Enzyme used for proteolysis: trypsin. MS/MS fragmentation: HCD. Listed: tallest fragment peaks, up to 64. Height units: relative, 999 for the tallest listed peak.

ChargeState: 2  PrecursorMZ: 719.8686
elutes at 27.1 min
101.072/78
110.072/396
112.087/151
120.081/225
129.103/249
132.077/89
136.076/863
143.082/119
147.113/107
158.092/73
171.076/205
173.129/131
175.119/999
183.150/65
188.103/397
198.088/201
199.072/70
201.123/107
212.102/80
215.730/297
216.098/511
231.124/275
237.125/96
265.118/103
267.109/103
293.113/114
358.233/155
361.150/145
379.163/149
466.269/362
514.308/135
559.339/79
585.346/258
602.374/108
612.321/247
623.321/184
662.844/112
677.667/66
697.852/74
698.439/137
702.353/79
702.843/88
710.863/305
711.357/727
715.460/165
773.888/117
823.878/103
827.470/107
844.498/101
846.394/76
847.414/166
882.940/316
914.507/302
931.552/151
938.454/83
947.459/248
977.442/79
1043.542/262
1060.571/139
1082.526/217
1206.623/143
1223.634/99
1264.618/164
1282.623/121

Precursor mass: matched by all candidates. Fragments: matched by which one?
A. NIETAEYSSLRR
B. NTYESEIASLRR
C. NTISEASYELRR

B, NTYESEIASLRR.

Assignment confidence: secure, 99%
Annotated peaks: 112.09 = immonium R-NH3, 136.08 = immonium Y, 158.09 = y(1)-NH3, 173.13 = internal SL-CO, 175.12 = y(1), 188.10 = a(2), 198.09 = b(2)-H2O, 199.07 = b(2)-NH3, 201.12 = internal SL, 216.10 = b(2), 237.13 = internal TY-CO, 265.12 = internal TY, 293.11 = internal YE, 358.23 = y(6)²⁺, 361.15 = b(3)-H2O, 379.16 = b(3), 466.27 = y(8)²⁺, 514.31 = y(4)-NH3, 585.35 = y(5)-NH3, 602.37 = y(5), 612.32 = y(10)²⁺, 662.84 = y(11)²⁺, 698.44 = y(6)-NH3, 710.86 = parent-H2O²⁺, 711.36 = parent-NH3²⁺, 715.46 = y(6), 827.47 = y(7)-NH3, 844.50 = y(7), 914.51 = y(8)-NH3, 1043.54 = y(9)-NH3, 1060.57 = y(9), 1206.62 = y(10)-NH3, 1223.63 = y(10), 1264.62 = b(11)